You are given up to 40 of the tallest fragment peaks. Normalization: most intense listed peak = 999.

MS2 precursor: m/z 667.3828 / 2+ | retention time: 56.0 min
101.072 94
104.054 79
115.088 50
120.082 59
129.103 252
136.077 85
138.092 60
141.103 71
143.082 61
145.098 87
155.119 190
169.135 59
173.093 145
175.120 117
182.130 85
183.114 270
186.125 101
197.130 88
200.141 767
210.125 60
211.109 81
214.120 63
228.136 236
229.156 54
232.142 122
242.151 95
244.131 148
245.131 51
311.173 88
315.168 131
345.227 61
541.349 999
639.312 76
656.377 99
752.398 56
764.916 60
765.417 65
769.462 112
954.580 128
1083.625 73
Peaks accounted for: {"639.312": "y6", "752.398": "y7 +L", "228.136": "b2 +QV", "129.103": "y1-H2O", "186.125": "y2-H2O", "315.168": "y3-NH3", "210.125": "b2-H2O", "211.109": "b2-NH3", "101.072": "a1", "200.141": "a2", "136.077": "immonium Y"}
Possible identities:
* QVIQLLSGYQGK	80%
* something else	20%
Measured neutral mass: 1332.751 Da

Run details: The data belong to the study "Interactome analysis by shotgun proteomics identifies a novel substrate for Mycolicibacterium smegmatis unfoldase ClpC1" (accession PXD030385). The sample is from Mycolicibacterium smegmatis MC2 155. Conditions of this sample: strain: MC2155; treatment: anti-FLAG co-immunoprecipitation. Proteins were digested with trypsin. Measurements were performed with Q Exactive as the instrument.